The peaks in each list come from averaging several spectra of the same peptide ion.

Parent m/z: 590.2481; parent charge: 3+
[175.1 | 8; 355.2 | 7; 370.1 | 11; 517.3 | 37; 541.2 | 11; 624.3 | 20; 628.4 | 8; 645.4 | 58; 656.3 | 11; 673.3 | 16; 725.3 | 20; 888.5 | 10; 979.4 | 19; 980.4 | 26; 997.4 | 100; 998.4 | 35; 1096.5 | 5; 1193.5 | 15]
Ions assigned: 624.3 = y5; 645.4 = y12-18^2+ or a7; 656.3 = b7-17; 673.3 = b7; 725.3 = y6; 979.4 = y9-18; 980.4 = y9-17; 997.4 = y9; 998.4 = y9 isotope; 1096.5 = y10; 1193.5 = y11
First choice: GMGESNPVTGNTC[+45.9877]DNVK - 90%
PTMs: methylthio (MMTS) blocking on C13 | Formula: C68H113N21O28S3 | Theoretical neutral mass: 1767.7226 Da | From protein: Outer membrane protein A (ompA, P0A910) | Position in protein: 299-315 | Protein's organism: Escherichia coli | Order not shown by the fragments: G1-N6, T9-N11, C13-K17

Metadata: Sample: Escherichia coli. These are HCD spectra. MS2 resolution: low (0.5 m/z tolerance).